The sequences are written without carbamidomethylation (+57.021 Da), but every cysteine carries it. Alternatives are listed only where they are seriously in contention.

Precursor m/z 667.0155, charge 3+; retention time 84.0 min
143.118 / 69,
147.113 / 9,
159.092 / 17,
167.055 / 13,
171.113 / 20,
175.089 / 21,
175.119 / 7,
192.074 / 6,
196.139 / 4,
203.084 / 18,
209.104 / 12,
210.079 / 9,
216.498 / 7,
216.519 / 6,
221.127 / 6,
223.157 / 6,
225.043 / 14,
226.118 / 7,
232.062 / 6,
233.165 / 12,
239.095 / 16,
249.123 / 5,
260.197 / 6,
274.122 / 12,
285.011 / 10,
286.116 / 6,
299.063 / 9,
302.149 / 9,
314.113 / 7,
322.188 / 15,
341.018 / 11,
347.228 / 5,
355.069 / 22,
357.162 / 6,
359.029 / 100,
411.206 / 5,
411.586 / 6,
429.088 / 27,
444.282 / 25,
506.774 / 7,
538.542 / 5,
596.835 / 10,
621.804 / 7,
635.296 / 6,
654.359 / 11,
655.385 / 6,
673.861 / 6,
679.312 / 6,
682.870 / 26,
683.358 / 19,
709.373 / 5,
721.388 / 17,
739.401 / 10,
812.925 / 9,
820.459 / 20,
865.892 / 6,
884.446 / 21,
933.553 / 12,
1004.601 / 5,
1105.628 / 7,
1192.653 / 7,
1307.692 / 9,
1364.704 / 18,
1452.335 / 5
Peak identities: 682.870 [y12++], 175.089 [a2], 820.459 [y6], 203.084 [b2], 1364.704 [y12], 933.553 [y7], 274.122 [b3], 654.359 [y11++], 739.401 [y13++], 596.835 [y10++], 1307.692 [y11], 812.925 [y14++], 1192.653 [y10], 175.119 [y1], 1105.628 [y9], 673.861 [y12-H2O++], 357.162 [b4-H2O], 1004.601 [y8]
Proposed sequence: MAATFIGN(+0.98)STAIQELFKR
Probability: 98%
Calculated monoisotopic mass: 1998.0244 Da
Precursor mass error: +0.1 ppm
Matched intensity: 26%
Bonds covered: 12 of 17
Taxon: Mus musculus

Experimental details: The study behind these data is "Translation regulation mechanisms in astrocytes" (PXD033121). This sample is of Mus musculus origin. Protease: trypsin. Instrument: Q Exactive HF (fragmentation by HCD).